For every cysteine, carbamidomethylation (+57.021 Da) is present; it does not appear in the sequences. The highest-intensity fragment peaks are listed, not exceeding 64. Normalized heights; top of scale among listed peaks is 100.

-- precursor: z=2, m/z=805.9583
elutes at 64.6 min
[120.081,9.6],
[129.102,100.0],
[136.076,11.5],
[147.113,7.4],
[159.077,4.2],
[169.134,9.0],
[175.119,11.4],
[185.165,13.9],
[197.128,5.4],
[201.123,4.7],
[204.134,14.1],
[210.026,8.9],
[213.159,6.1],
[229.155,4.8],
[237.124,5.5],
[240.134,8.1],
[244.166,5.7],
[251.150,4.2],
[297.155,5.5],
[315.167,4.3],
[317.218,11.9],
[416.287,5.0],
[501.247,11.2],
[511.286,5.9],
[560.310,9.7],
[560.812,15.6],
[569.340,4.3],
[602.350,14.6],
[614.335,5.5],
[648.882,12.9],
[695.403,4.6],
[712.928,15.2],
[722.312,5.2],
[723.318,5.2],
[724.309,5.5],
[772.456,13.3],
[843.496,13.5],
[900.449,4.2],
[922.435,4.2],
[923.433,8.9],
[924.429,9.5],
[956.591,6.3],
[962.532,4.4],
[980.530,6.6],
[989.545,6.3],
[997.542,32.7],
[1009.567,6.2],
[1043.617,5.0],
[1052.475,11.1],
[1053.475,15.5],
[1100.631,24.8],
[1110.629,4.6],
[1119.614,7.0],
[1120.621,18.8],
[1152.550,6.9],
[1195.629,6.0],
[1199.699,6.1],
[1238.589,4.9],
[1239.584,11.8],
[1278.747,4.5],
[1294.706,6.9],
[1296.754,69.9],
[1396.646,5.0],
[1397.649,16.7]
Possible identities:
  GEKPVGSLAGIGEVLGK: almost certain, 99%
Modifications: none
Protein's organism: Homo sapiens
Neutral mass: 1609.902 Da
Assigned peaks: {"y1+": 147.113, "y2+": 204.134, "y3+": 317.218, "y4+": 416.287, "y6+": 602.350, "y8+": 772.456, "y9+": 843.496, "y11+": 1043.617, "y12+": 1100.631, "y13+": 1199.699, "y14+": 1296.754, "y14++": 648.882, "y15++": 712.928, "b3+": 315.167, "b5+": 511.286, "b11+": 1009.567, "b13+": 1195.629, "b14+": 1294.706, "y1-H2O+": 129.102, "y14-H2O+": 1278.747, "b3-H2O+": 297.155, "a2+": 159.077}

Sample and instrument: The sample was taken from Homo sapiens. Experimental condition: material: lung tissue; clinical group: lung adenocarcinoma tumor; method: nanoLC-MS/MS, Q Exactive Plus, data-dependent, label-free. Fragment ions were generated by HCD.